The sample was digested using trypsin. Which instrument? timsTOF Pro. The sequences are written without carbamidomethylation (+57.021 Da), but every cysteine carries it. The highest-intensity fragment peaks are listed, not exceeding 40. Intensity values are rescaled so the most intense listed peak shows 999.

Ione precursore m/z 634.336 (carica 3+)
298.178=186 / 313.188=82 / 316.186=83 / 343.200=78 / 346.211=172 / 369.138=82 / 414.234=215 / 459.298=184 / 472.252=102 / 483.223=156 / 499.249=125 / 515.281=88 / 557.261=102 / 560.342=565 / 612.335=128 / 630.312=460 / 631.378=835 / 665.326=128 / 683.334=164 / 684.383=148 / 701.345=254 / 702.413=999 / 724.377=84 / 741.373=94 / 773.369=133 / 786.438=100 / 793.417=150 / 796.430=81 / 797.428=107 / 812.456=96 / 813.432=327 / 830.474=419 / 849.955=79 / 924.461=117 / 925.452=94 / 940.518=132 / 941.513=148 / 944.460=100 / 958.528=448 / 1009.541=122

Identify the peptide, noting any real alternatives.
TTIAQDALEQQAATLQAK
Conf.: 0.99

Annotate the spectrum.
346.21: y3; 459.30: y4; 560.34: y5; 631.38: y6; 702.41: y7; 830.47: y8; 958.53: y9; 793.42: y15^2; 849.96: y16^2; 316.19: b3; 515.28: b5; 630.31: b6; 701.35: b7; 343.20: y7-17^2; 812.46: y8-18; 940.52: y9-18; 941.51: y9-17; 298.18: b3-18; 683.33: b7-18; 796.43: b8-18; 925.45: b9-18; 313.19: internal IAQ; 414.23: internal TIAQ; 499.25: internal LEQQ

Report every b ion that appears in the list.
b3, b5, b6 and b7.

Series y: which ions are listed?
y3, y4, y5, y6, y7, y8, y9, y15 and y16.

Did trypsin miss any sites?
No missed cleavages.

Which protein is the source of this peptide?
OmpH-like outer membrane protein (CCNA_01991, A0A0H3C992), residues 97 to 114.